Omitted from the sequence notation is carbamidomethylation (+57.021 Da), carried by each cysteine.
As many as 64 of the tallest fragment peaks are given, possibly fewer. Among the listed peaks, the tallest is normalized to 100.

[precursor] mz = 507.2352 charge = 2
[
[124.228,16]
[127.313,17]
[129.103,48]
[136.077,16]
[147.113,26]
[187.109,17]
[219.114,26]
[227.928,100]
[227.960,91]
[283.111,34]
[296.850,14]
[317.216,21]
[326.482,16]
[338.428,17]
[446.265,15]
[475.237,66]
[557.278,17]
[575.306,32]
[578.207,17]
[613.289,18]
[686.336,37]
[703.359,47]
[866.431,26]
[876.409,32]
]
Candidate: M(ox)YQEEGLK (confidence 99%)
PTMs: oxidation on M1; Calculated mass: 1012.4535 Da; Mass error: +2.3 ppm
Annotated peaks: p-CH4SO^2 475.237, y1-H2O 129.103, y6 703.359, y6-NH3 686.336, a2 283.111, y5 575.306, y7 866.431, y1 147.113, y3 317.216, imm. Y 136.077, y4 446.265

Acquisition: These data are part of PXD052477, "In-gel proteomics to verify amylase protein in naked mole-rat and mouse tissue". Organisms in this study: Mus musculus and Heterocephalus glaber. Recorded for this sample: extract: in-gel tryptic digest. Protease: trypsin. The instrument was Orbitrap Exploris 480, and the fragmentation method was HCD.